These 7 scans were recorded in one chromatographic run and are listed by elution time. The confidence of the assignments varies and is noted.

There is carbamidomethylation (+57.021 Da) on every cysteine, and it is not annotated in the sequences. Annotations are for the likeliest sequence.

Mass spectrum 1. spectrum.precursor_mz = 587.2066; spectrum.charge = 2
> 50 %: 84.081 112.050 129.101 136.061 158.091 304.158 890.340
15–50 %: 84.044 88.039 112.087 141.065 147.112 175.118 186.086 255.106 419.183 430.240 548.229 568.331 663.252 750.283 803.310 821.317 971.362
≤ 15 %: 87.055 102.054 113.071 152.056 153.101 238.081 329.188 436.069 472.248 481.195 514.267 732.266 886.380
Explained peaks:
84.044	immonium E-H2O
87.055	a1
88.039	immonium D
102.054	immonium E
112.087	immonium R-NH3
158.091	a2
175.118	y1
186.086	b2
255.106	b3-H3PO4
304.158	y2
419.183	y3
481.195	y9-H3PO4(2+)
548.229	y4
663.252	y5
732.266	y6-H2O
750.283	y6
803.310	y7-H2O
821.317	y7
890.340	y8-H3PO4
Peptide call: NAS(+79.97)ASDEDER
Confidence: 0.95

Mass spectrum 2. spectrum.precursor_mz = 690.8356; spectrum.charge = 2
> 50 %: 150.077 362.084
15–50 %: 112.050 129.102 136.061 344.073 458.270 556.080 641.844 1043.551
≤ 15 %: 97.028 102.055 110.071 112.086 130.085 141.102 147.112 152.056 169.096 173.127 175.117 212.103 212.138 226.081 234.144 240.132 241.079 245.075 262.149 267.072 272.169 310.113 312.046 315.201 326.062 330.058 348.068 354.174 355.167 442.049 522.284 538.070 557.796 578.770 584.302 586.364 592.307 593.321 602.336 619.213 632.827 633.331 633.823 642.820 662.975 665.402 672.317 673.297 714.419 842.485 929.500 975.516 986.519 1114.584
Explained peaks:
112.086	immonium R-NH3
169.096	b2-H3PO4
175.117	y1
240.132	b3-H3PO4
262.149	y2
267.072	b2
310.113	a3
354.174	b5-H3PO4
458.270	y4
522.284	y10(2+)
557.796	y11(2+)
586.364	y5
641.844	parent-H3PO4(2+)
714.419	y6
842.485	y7
929.500	y8
986.519	y9
1043.551	y10
1114.584	y11
Peptide call: S(+79.97)VAGGSQQKPVSR
Confidence: 0.99

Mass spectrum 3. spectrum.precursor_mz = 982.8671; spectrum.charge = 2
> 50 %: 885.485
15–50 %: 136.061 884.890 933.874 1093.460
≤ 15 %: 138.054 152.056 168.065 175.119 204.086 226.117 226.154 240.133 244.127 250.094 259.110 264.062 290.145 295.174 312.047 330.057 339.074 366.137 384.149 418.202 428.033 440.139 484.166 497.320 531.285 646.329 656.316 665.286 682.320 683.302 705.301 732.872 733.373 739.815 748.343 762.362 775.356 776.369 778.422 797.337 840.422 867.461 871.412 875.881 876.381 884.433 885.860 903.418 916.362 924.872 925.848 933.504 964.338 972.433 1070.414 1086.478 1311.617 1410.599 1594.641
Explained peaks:
175.119	y1
290.145	y2
418.202	y3
531.285	y4
656.316	y11-H3PO4(2+)
683.302	b7-H3PO4
705.301	y11(2+)
739.815	y12-H3PO4(2+)
775.356	y6
797.337	b8-H3PO4
903.418	y7
933.874	parent-H3PO4(2+)
964.338	b9-H3PO4
972.433	y8-H3PO4
1070.414	y8
1086.478	y9-H3PO4
1311.617	y11-H3PO4
Peptide call: GTDDS(+79.97)PKNS(+79.97)QEDLQDR
Confidence: 0.98

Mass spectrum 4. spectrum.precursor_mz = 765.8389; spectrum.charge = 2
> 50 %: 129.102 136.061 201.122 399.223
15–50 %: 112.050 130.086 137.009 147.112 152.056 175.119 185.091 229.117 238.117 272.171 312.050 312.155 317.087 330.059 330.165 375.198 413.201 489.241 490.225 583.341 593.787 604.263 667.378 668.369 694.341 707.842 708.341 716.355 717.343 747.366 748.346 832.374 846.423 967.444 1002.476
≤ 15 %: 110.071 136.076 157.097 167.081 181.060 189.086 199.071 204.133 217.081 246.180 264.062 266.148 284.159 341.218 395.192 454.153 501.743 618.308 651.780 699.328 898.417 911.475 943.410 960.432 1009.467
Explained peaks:
129.102	y1-H2O
130.086	y1-NH3
147.112	y1
201.122	a2
204.133	y2
229.117	b2
312.155	b3-H2O
330.165	b3
375.198	y4
413.201	b4-H2O
490.225	y5
501.743	y10-H3PO4(2+)
651.780	y12(2+)
747.366	y7
846.423	y8
1002.476	y10-H3PO4
Peptide call: DLTTSS(+79.97)VEKDNGGK
Confidence: 0.60
Close rivals: DLTTS(+79.97)SVEKDNGGK, probability 0.35
The peaks do not settle the modification site.

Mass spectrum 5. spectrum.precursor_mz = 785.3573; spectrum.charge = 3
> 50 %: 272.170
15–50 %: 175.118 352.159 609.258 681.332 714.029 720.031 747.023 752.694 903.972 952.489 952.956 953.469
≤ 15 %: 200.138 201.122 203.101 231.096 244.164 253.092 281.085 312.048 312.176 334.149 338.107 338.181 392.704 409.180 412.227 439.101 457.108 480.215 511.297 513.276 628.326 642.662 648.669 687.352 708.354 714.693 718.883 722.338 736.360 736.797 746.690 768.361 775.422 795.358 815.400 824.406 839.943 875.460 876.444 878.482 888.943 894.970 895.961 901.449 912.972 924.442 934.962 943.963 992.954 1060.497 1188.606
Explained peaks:
175.118	y1
272.170	y2
334.149	b3-H2O
338.107	VAS(+79.97) internal
352.159	b3
409.180	b4
412.227	y4-H3PO4
480.215	b5
511.297	y5-H3PO4
513.276	y10-H3PO4(2+)
609.258	b6
722.338	b7
752.694	parent-H3PO4(3+)
824.406	b16-H3PO4(2+)
924.442	y17-H3PO4(2+)
952.956	y18-H3PO4(2+)
992.954	b19-H3PO4(2+)
Peptide call: VDHGAEIITQS(+79.97)PSRSSVAS(+79.97)PR
Confidence: 0.80
Close rivals: VDHGAEIIT(+79.97)QSPSRSSVAS(+79.97)PR, probability 0.05; anything else, probability 0.15
The peaks do not settle the modification site.

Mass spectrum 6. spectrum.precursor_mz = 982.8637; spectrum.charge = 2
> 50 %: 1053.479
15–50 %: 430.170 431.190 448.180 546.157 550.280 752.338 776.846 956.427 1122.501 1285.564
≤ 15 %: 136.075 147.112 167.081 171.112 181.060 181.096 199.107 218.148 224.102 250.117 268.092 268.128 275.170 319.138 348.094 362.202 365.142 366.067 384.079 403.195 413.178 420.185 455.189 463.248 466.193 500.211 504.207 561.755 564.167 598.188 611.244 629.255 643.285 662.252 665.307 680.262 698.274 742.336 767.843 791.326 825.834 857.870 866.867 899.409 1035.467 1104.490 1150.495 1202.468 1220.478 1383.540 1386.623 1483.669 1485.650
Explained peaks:
136.075	immonium Y
147.112	y1
171.112	PT-CO internal
181.096	PT-H2O internal
199.107	PT internal
218.148	y2
275.170	y3
362.202	y4
366.067	b3-H2O
384.079	b3
463.248	y5
504.207	PGFSD internal
550.280	y6
561.755	y12-H3PO4(2+)
564.167	b5-H2O
643.285	y13-H3PO4(2+)
665.307	y7
742.336	y15-H3PO4(2+)
752.338	y8
791.326	y15(2+)
825.834	y16-H3PO4(2+)
899.409	y9
956.427	y10
1035.467	y11-H2O
1053.479	y11
1122.501	y12-H3PO4
1202.468	y12-H2O
1220.478	y12
1285.564	y13-H3PO4
1383.540	y13
1483.669	y15-H3PO4
Peptide call: ESS(+79.97)PTYS(+79.97)PGFSDSTSGAK
Confidence: 0.95
Close rivals: ES(+79.97)SPTYS(+79.97)PGFSDSTSGAK, probability 0.05
The peaks do not settle the modification site.

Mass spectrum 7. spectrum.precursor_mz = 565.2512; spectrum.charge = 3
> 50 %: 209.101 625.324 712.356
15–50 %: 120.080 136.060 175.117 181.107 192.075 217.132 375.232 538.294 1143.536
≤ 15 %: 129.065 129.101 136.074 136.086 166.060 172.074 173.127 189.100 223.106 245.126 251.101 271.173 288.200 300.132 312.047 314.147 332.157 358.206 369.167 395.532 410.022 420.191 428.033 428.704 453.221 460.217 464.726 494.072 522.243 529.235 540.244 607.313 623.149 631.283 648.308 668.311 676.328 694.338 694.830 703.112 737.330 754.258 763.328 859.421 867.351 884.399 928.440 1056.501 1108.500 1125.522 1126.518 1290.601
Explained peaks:
120.080	immonium F
136.074	immonium Y
175.117	y1
181.107	a2
209.101	b2
217.132	PF-CO internal
223.106	SY-CO internal
245.126	PF internal
251.101	SY internal
271.173	y2-NH3
288.200	y2
314.147	PFS-H2O internal
332.157	PFS internal
358.206	y3-NH3
369.167	b7-H3PO4(2+)
375.232	y3
453.221	b4
460.217	PFSQ internal
464.726	y8-H3PO4(2+)
522.243	b5-H2O
538.294	y4
607.313	y5-H2O
625.324	y5
668.311	b6
712.356	y6
737.330	b7-H3PO4
859.421	y7
884.399	b8-H3PO4
928.440	y8-H3PO4
1056.501	y9-H3PO4
1143.536	y10-H3PO4
1290.601	y11-H3PO4
Peptide call: AHPFSQS(+79.97)FSSYSIR
Confidence: 0.99

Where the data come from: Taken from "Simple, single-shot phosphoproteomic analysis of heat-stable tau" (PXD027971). Organisms in this study: Macaca mulatta and Rattus norvegicus. Heat-stable (boiled, high salt, beta-mercaptoethanol) brain lysate; DTT or TCEP reduction, iodoacetamide alkylation, trypsin digestion, C18 desalting; total or TiO2-enriched phosphopeptides; nanoAcquity C18 140 min gradient, Q Exactive Plus, top-20 DDA HCD. Digestion protease: trypsin.